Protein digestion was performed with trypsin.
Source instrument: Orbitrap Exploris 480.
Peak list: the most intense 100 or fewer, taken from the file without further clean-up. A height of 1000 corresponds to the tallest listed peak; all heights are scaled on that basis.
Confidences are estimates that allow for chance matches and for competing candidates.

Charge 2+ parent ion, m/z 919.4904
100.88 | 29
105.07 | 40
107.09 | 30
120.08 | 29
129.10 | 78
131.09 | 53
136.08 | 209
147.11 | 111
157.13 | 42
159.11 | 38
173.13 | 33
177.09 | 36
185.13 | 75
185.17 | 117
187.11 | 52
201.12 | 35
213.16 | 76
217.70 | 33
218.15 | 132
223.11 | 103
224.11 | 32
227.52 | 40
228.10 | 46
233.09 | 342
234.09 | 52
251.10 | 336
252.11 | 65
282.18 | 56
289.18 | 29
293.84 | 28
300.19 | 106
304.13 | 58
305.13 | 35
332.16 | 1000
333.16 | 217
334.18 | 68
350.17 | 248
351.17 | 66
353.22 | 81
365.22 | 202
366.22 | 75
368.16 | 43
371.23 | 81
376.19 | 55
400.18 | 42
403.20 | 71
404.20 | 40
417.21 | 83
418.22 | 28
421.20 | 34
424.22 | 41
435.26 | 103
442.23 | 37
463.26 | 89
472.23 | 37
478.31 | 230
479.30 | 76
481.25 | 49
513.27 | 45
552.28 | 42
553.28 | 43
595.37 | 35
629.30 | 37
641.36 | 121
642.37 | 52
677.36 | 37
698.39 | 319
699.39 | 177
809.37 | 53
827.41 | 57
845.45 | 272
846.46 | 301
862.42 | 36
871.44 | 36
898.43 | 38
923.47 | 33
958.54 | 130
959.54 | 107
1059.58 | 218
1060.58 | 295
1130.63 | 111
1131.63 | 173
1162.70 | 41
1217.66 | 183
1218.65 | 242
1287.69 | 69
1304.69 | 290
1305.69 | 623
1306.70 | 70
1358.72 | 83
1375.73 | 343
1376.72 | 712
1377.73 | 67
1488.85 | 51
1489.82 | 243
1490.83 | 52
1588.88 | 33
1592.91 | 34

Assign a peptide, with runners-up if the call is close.
YSVIASSATLFGYLFAK
Chance of being right: 0.99

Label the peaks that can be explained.
120.08 → immonium F
129.10 → y1-H2O
136.08 → immonium Y
147.11 → y1
157.13 → IA-CO internal
185.13 → IA internal
185.17 → VI-CO internal
187.11 → SV internal
201.12 → y2-NH3
213.16 → VI internal
218.15 → y2
223.11 → a2
224.11 → a2 iso1
233.09 → b2-H2O
234.09 → b2-H2O iso1
251.10 → b2
252.11 → b2 iso1
282.18 → SVI-H2O internal
300.19 → SVI internal
332.16 → b3-H2O
333.16 → b3-H2O iso1
334.18 → GYL internal
350.17 → b3
351.17 → b3 iso1
365.22 → y3
366.22 → y3 iso1
368.16 → FGY internal
371.23 → SVIA internal
424.22 → YLF internal
435.26 → a4
463.26 → b4
478.31 → y4
481.25 → LFGY internal
641.36 → y5
642.37 → y5 iso1
698.39 → y6
699.39 → y6 iso1
845.45 → y7
862.42 → b9-H2O
958.54 → y8
959.54 → y8 iso1
1059.58 → y9
1130.63 → y10
1217.66 → y11
1304.69 → y12
1375.73 → y13

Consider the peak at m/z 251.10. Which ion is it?
It is b2 at m/z 251.10: the first 2 residues (YS), charge 1+.